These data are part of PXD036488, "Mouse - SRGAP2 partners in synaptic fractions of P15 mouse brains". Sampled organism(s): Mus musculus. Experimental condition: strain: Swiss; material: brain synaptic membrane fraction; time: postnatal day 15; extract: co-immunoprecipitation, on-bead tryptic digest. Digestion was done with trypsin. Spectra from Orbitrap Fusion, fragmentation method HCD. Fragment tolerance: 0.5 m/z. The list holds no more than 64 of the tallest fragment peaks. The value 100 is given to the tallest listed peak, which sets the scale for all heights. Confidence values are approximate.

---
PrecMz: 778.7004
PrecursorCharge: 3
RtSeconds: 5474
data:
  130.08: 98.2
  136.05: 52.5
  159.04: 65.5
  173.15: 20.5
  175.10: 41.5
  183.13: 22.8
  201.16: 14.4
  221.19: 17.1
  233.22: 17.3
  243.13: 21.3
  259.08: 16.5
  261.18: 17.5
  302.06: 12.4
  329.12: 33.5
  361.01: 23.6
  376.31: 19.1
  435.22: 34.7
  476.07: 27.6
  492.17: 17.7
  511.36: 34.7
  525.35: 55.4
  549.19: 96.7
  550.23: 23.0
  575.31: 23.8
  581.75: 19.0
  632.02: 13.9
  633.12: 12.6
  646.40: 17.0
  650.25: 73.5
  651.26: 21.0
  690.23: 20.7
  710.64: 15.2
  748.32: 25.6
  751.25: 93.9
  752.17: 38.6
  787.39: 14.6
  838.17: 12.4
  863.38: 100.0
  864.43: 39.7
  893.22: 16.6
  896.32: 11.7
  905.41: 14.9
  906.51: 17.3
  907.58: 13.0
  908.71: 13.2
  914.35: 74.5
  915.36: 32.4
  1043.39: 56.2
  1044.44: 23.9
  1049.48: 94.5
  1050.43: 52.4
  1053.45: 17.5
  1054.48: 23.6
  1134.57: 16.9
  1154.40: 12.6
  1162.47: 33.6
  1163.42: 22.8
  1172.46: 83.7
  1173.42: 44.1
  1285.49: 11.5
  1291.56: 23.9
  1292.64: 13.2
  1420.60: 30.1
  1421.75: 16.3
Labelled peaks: 136.05 = immonium Y, 159.04 = immonium W, 175.10 = y1, 361.01 = y3, 376.31 = y7²⁺, 492.17 = y4, 525.35 = b8²⁺, 549.19 = y5, 550.23 = y5 isotope, 581.75 = b9²⁺, 646.40 = b10²⁺, 650.25 = y6, 651.26 = y6 isotope, 710.64 = b11²⁺, 748.32 = b6, 751.25 = y7, 752.17 = y7 isotope, 863.38 = b7, 864.43 = b7 isotope, 893.22 = b14²⁺, 896.32 = y8-H2O, 914.35 = y8, 915.36 = y8 isotope, 1043.39 = y9, 1044.44 = y9 isotope, 1049.48 = b8, 1050.43 = b8 isotope, 1154.40 = y10-H2O, 1162.47 = b9, 1163.42 = b9 isotope, 1172.46 = y10, 1173.42 = y10 isotope, 1285.49 = y11, 1291.56 = b10, 1292.64 = b10 isotope, 1420.60 = b11, 1421.75 = b11 isotope
ID: FYRAPIDWIEEYTTGMADR
Confidence: high
PTMs: none | Calculated mass: 2333.0787 Da | Matched intensity: 71% | Backbone bonds with an ion: 12 of 18 | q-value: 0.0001 | Protein match: Alpha-1,3/1,6-mannosyltransferase ALG2 (Alg2, Q9DBE8) | Protein positions: 154-172 | Species: Mus musculus | Stretches of unproven order: F1-I6, A17-D18